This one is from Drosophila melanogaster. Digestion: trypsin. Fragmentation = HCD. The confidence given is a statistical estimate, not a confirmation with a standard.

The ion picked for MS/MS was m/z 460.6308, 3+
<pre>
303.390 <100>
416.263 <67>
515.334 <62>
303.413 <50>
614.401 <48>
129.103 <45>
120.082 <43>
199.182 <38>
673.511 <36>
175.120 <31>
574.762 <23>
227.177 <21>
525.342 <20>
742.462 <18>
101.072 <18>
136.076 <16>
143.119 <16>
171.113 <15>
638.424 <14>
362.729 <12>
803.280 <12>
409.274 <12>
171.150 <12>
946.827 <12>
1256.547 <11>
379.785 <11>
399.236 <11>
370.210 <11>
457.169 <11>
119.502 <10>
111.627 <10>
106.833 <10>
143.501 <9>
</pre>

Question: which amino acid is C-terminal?
Arginine, i.e. R.

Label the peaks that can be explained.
{"101.07": "immonium Q", "175.12": "y1", "199.18": "a2", "227.18": "b2", "370.21": "internal AGLQ", "399.24": "y4-17", "416.26": "y4", "515.33": "y5", "525.34": "b6", "614.40": "y6", "638.42": "b7", "742.46": "y7"}

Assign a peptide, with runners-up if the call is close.
LLVAAGLQVVGLAR
Match confidence: 0.99

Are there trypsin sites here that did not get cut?
Missed sites: 0.

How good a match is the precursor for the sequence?
Calculated m/z: 460.6293; error: +3.3 ppm.

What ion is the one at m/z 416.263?
m/z 416.263, ion y4, the last 4 residues (GLAR), charge 1+.